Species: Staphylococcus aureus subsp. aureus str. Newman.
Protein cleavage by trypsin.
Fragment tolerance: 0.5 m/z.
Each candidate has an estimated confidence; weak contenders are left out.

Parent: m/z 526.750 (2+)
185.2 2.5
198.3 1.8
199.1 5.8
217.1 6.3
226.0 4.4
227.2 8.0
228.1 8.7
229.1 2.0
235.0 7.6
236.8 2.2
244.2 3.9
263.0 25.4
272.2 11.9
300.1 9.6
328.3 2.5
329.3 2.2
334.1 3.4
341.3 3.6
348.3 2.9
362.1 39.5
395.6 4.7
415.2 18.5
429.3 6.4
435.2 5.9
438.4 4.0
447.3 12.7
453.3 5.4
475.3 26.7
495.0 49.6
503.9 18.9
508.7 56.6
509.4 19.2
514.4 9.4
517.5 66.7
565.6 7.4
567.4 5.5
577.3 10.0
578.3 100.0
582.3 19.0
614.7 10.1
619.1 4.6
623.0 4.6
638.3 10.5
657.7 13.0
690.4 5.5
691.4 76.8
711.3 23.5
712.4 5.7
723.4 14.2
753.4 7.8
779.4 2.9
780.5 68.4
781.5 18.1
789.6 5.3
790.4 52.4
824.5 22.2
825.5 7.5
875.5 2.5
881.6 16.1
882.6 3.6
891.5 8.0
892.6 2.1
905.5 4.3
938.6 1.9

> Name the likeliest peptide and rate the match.
FDVLYDDR(+10) - 99%

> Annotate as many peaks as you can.
185.2 (y1); 235.0 (a2); 263.0 (b2); 300.1 (y2); 334.1 (a3); 362.1 (b3); 415.2 (y3); 447.3 (a4); 453.3 (y7++); 475.3 (b4); 517.5 (precursor-H2O++); 578.3 (y4); 638.3 (b5); 691.4 (y5); 753.4 (b6); 790.4 (y6); 905.5 (y7)

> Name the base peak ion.
mz=578.3; ion=y4; description=the last 4 residues (YDDR), charge 1+

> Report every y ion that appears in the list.
y1, y2, y3, y4, y5, y6 and y7.